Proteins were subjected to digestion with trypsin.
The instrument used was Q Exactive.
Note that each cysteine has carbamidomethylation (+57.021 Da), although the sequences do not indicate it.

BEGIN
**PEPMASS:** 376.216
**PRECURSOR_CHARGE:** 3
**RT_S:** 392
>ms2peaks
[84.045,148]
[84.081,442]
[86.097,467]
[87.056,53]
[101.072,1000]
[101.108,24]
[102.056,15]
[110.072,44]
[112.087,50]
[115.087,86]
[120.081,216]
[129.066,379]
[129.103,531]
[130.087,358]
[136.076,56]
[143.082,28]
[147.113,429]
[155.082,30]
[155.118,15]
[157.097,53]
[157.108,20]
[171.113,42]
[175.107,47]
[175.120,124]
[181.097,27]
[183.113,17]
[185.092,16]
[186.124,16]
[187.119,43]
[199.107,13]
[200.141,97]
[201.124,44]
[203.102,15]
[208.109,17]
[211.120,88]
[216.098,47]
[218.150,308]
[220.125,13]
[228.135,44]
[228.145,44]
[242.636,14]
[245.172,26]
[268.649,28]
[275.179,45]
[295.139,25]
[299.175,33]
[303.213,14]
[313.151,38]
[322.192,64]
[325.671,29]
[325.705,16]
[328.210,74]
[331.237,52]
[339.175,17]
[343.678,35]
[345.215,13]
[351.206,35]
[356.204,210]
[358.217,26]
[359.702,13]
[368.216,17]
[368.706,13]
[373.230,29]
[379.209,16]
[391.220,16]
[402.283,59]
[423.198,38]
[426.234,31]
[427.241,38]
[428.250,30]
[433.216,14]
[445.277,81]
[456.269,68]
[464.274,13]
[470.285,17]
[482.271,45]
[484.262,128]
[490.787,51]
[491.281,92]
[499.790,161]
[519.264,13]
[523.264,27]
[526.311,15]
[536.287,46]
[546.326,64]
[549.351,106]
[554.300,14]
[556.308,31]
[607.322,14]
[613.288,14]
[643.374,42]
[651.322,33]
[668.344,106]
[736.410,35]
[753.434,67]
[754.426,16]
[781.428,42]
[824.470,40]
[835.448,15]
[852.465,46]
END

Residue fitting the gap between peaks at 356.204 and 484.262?
Delta = 128.058; match: glutamine (Q) (residue mass 128.059).

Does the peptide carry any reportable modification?
No.

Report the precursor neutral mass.
1125.626 Da, i.e. (m/z − 1.00728) × 3.

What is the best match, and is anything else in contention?
GAARQPTNLAK
Est. probability: 99%

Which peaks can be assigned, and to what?
y1 = 147.113; y2 = 218.150; y3 = 331.237; y4 = 445.277; y5 = 546.326; y6 = 643.374; y6²⁺ = 322.192; y8²⁺ = 464.274; y9²⁺ = 499.790; b2 = 129.066; b4 = 356.204; b5 = 484.262; b5²⁺ = 242.636; y1-H2O = 129.103; y1-NH3 = 130.087; y2-H2O = 200.141; y2-NH3 = 201.124; y4-NH3 = 428.250; y7-H2O = 753.434; y9-H2O²⁺ = 490.787; y9-NH3²⁺ = 491.281; y10-H2O²⁺ = 526.311; b4-NH3 = 339.175; a2 = 101.072; a4 = 328.210; a5 = 456.269; int(AA-CO) = 115.087; int(AA) = 143.082; int(PT-CO) = 171.113; int(PT-H2O) = 181.097; int(PT) = 199.107; int(TN) = 216.098; int(NL) = 228.135; int(AR) = 228.145; int(PTN-H2O) = 295.139; int(PTN) = 313.151; int(PTNL) = 426.234; int(AARQ) = 427.241; imm Q-NH3 = 84.045; imm K-NH3 = 84.081; imm L/I = 86.097; imm N = 87.056; imm K = 101.108; imm R-NH3 = 112.087

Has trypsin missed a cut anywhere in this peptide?
1 found, after R4.

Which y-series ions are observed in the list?
y1, y2, y3, y4, y5, y6, y8 and y9.

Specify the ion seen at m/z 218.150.
For m/z 218.150, the assignment is y2: the last 2 residues (AK), charge 1+.

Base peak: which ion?
At m/z 101.072: a2, corresponding to the first 2 residues (GA), charge 1+, minus CO.